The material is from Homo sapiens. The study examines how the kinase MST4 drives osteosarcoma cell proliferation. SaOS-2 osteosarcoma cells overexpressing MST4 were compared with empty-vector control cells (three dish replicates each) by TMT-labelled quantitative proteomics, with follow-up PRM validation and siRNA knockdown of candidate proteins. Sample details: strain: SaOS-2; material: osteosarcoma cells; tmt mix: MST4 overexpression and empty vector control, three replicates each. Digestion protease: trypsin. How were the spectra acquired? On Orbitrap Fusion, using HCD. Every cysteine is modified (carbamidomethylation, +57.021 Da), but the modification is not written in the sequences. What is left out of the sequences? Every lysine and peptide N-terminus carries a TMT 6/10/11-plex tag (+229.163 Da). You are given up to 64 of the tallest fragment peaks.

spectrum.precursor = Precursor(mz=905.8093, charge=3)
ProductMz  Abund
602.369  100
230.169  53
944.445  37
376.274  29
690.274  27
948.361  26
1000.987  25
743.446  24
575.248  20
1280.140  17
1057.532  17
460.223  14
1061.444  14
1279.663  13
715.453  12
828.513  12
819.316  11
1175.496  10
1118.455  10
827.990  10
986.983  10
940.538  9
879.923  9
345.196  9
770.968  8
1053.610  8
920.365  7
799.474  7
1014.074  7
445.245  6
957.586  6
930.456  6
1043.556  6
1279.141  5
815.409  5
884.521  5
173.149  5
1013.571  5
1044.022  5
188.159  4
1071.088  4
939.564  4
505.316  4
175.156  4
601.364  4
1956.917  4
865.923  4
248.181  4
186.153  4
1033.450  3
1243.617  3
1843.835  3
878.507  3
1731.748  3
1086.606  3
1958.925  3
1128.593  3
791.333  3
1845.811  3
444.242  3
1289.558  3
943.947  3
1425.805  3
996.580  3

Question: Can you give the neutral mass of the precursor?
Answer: 2714.406 Da, found by subtracting 1.00728 from the m/z and multiplying the difference by 3.

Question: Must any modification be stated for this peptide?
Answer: No, there is none to report.

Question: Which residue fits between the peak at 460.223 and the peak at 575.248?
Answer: The observed gap, 115.025, agrees with the residue mass of aspartate (D), 115.027.

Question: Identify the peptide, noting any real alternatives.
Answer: DDDDEEIGGPKEELIPEK [99%]

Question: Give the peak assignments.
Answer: cleaved tag = 230.169 | b1 = 345.196 | y1 = 376.274 | b2 = 460.223 | y2 = 505.316 | b3 = 575.248 | y3 = 602.369 | b4 = 690.274 | y4 = 715.453 | y9^2 = 770.968 | y10^2 = 799.474 | b11^2 = 815.409 | b5 = 819.316 | y11^2 = 827.990 | b12^2 = 879.923 | a6 = 920.365 | y6-H2O = 939.564 | b13^2 = 944.445 | b6 = 948.361 | y6 = 957.586 | b14^2 = 1000.987 | y14^2 = 1013.571 | y14^2 iso1 = 1014.074 | a7 = 1033.450 | b15^2 = 1057.532 | b7 = 1061.444 | y15^2 = 1071.088 | b8 = 1118.455 | y16^2 = 1128.593 | b9 = 1175.496

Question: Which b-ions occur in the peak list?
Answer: b1, b2, b3, b4, b5, b6, b7, b8, b9, b11, b12, b13, b14 and b15.

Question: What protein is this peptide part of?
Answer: N-alpha-acetyltransferase 15, NatA auxiliary subunit (NAA15, Q9BXJ9), residues 629 to 646.

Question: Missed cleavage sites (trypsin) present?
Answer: Number missed: 1, directly after K11.

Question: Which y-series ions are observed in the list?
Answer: y1, y2, y3, y4, y6, y9, y10, y11, y14, y15 and y16.